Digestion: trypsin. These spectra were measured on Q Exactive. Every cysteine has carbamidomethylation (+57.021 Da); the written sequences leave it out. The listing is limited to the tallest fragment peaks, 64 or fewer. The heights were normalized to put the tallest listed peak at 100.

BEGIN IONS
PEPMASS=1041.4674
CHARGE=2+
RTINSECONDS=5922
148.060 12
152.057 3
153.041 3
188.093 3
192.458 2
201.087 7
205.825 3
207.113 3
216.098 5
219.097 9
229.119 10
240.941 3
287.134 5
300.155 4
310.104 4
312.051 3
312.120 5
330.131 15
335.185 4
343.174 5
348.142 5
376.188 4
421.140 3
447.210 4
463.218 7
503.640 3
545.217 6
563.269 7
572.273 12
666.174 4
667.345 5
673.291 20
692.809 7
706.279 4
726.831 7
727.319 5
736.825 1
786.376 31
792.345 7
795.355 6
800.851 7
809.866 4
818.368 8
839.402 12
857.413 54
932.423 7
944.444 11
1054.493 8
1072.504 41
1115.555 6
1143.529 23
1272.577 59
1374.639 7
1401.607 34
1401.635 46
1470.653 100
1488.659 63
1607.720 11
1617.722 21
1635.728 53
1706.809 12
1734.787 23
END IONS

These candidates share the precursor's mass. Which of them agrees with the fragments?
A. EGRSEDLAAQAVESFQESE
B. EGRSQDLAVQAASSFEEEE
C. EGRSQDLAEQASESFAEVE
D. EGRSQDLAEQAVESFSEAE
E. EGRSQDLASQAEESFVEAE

Answer E: EGRSQDLASQAEESFVEAE. Matched b and y ions stand at 2 for A, 5 for B, 11 for C, 9 for D and 18 for E.

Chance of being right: 0.99
Matched peaks: 148.060: y1, 201.087: y2-H2O, 216.098: internal SQ, 219.097: y2, 229.119: internal DL, 287.134: internal ASQ, 300.155: internal DLA, 330.131: y3-H2O, 343.174: b3, 348.142: y3, 376.188: internal FVE, 447.210: y4, 463.218: internal ESFV, 563.269: b11-H2O^2, 572.273: b11^2, 673.291: b6, 692.809: b13-NH3^2, 786.376: b7, 792.345: y7-H2O, 818.368: b15^2, 839.402: b8-H2O, 857.413: b8, 932.423: b17^2, 944.444: b9, 1054.493: b10-H2O, 1072.504: b10, 1272.577: b12, 1401.635: b13, 1470.653: b14-H2O, 1488.659: b14, 1617.722: b15-H2O, 1635.728: b15, 1706.809: a16, 1734.787: b16